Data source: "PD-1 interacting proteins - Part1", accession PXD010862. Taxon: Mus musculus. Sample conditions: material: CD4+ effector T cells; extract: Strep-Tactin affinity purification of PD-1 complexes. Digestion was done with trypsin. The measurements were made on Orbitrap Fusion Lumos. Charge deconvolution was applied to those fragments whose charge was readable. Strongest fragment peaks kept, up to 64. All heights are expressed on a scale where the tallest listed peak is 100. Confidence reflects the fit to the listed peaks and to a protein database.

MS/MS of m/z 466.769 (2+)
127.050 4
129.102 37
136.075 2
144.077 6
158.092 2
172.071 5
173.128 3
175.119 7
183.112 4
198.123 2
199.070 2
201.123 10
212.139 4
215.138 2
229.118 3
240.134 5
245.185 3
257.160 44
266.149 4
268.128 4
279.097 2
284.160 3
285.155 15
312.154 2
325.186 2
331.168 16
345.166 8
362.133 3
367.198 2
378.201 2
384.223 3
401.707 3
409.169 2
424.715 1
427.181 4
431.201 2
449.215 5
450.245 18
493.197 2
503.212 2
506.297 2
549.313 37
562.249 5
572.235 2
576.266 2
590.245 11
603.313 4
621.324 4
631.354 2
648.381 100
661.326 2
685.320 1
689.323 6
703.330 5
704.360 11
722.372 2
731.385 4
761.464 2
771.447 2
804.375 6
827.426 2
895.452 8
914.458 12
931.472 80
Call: [Carbamidomethyl]-NIVVGFAR
ID confidence: 0.75
Next best: none found
Precursor neutral mass: 931.523 Da
Assignments:
127.050 4 ?
129.102 37 ?
136.075 2 ?
144.077 6 a(1)
158.092 2 y(1)-NH3
172.071 5 b(1)
173.128 3 ?
175.119 7 y(1)
183.112 4 ?
198.123 2 ?
199.070 2 ?
201.123 10 ?
212.139 4 ?
215.138 2 ?
229.118 3 ?
240.134 5 ?
245.185 3 ?
257.160 44 a(2)
266.149 4 ?
268.128 4 b(2)-NH3
279.097 2 ?
284.160 3 ?
285.155 15 b(2)
312.154 2 ?
325.186 2 ?
331.168 16 ?
345.166 8 ?
362.133 3 ?
367.198 2 b(3)-NH3
378.201 2 ?
384.223 3 b(3)
401.707 3 ?
409.169 2 ?
424.715 1 ?
427.181 4 ?
431.201 2 ?
449.215 5 ?
450.245 18 y(4)
493.197 2 ?
503.212 2 ?
506.297 2 ?
549.313 37 y(5)
562.249 5 ?
572.235 2 ?
576.266 2 ?
590.245 11 ?
603.313 4 ?
621.324 4 ?
631.354 2 y(6)-NH3
648.381 100 y(6)
661.326 2 ?
685.320 1 ?
689.323 6 ?
703.330 5 ?
704.360 11 ?
722.372 2 ?
731.385 4 ?
761.464 2 y(7)
771.447 2 ?
804.375 6 ?
827.426 2 ?
895.452 8 ?
914.458 12 ?
931.472 80 ?